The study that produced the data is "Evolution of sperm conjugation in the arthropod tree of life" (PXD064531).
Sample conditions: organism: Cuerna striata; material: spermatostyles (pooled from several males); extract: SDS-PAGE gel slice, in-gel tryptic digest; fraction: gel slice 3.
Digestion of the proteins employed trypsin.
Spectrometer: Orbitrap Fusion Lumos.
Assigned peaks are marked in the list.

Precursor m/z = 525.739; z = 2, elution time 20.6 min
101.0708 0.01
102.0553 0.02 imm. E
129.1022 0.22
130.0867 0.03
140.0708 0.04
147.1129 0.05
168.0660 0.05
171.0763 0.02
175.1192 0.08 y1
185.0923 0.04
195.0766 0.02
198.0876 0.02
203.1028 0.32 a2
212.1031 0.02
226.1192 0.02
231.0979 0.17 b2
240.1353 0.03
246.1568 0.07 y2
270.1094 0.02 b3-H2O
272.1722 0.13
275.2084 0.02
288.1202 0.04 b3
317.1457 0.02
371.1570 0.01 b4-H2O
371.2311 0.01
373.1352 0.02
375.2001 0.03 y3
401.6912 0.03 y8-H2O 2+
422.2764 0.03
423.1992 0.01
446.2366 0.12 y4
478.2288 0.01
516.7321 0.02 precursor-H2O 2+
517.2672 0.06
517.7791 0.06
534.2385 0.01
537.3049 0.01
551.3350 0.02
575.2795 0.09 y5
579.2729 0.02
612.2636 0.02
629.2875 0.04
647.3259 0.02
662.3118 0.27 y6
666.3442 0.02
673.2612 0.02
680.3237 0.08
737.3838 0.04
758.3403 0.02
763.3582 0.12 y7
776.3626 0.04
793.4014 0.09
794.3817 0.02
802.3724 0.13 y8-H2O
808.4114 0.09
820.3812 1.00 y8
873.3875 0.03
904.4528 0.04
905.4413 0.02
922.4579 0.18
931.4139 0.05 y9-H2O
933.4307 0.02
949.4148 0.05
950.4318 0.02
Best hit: TEGTSEAEAR [high, 99%]
Elemental formula: C40H67N13O20 | Intensity explained: 58% | Bonds covered: 8 of 9 | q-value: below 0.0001 | Precursor neutral mass: 1049.463 Da